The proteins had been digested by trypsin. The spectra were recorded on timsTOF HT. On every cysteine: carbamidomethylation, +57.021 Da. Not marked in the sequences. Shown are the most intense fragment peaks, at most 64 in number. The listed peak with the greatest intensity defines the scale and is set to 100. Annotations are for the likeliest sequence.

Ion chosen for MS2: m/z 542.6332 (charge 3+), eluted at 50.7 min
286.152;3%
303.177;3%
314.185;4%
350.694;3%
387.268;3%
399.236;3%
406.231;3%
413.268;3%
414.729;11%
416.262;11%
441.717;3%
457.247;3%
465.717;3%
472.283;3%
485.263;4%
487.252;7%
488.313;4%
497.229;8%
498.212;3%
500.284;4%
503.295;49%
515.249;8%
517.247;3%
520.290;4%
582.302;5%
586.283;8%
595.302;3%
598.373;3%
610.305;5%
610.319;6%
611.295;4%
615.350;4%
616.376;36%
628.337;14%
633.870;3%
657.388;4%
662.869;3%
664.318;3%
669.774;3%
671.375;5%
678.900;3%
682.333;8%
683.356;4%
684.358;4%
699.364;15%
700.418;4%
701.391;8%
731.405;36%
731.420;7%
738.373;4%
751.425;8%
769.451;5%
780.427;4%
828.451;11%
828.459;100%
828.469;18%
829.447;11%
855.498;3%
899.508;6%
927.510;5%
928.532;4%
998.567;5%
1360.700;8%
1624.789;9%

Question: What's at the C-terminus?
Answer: Arginine (R).

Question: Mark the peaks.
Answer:
303.177 → y3
416.262 → y4
503.295 → y5
616.376 → y6
731.405 → y7
828.459 → y8
414.729 → y8++
927.510 → y9
998.567 → y10
515.249 → b5
628.337 → b6
699.364 → b7
286.152 → y3-NH3
399.236 → y4-NH3
598.373 → y6-H2O
497.229 → b5-H2O
498.212 → b5-NH3
610.319 → b6-H2O
611.295 → b6-NH3
682.333 → b7-NH3
780.427 → b8-H2O
487.252 → a5
671.375 → a7

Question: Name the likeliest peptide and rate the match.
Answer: SANIEIAVPDISLAGR
Assignment confidence: very high, 99%